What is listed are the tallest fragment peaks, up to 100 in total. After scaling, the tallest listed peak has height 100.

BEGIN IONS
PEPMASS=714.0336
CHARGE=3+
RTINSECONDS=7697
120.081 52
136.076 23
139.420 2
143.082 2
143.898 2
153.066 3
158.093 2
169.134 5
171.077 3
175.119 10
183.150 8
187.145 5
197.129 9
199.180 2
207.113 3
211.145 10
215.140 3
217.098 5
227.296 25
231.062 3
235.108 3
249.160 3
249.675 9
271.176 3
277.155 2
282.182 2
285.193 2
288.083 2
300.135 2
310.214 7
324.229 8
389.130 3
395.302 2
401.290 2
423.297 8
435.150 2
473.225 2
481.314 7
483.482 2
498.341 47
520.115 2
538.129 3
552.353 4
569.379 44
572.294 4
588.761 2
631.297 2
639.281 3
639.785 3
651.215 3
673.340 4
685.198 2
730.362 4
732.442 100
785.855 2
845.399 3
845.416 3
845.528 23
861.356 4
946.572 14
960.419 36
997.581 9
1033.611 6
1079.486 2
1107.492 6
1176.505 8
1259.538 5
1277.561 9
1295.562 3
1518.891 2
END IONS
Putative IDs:
#1 VPIIC[Methylthio]TGN[Deamidated]DFSTLYAPLIR - 98%
Modifications: methylthio (MMTS) blocking on C5 and deamidation on N8; Molecular formula: C97H154N22O28S2; Theoretical neutral mass: 2139.0744 Da; Cleavages seen: 16 of 18; Precursor neutral mass: 2139.079 Da
Fragment matches: 120.081 = immonium F, 136.076 = immonium Y, 158.093 = y_1-NH3, 169.134 = a_2, 175.119 = y_1, 183.150 = internal PI-CO, 187.145 = internal TL-CO, 197.129 = b_2, 207.113 = internal FS-CO, 211.145 = internal PI, 215.140 = internal TL, 217.098 = internal FS-H2O, 231.062 = internal N[Deamidated]D, 235.108 = internal FS, 249.160 = internal LY-CO, 249.675 = y_4²⁺, 271.176 = y_2-NH3, 277.155 = internal LY, 282.182 = internal APL, 285.193 = y_5²⁺, 288.083 = internal GN[Deamidated]D, 310.214 = b_3, 324.229 = internal PII, 389.130 = internal TGN[Deamidated]D, 395.302 = a_4, 401.290 = y_3, 423.297 = b_4, 435.150 = internal GN[Deamidated]DF, 473.225 = internal PIIC[Methylthio], 481.314 = y_4-NH3, 498.341 = y_4, 552.353 = y_5-NH3, 569.379 = y_5, 572.294 = b_5, 631.297 = internal PIIC[Methylthio]TG, 673.340 = b_6, 730.362 = b_7, 732.442 = y_6, 845.399 = b_8, 845.528 = y_7, 946.572 = y_8, 960.419 = b_9, 1033.611 = y_9, 1079.486 = a_10, 1107.492 = b_10, 1176.505 = b_11-H2O, 1277.561 = b_12-H2O, 1295.562 = b_12

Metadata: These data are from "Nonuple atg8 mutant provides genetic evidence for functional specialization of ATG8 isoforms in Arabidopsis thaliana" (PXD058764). The sample derives from Arabidopsis thaliana. Recorded for this sample: strain: Col-0; material: seedlings, 7-day-old; extract: streptavidin pull-down of biotinylated proteins, on-bead trypsin digest. The digest was prepared with trypsin. Which instrument and fragmentation? Orbitrap Exploris 480 and HCD.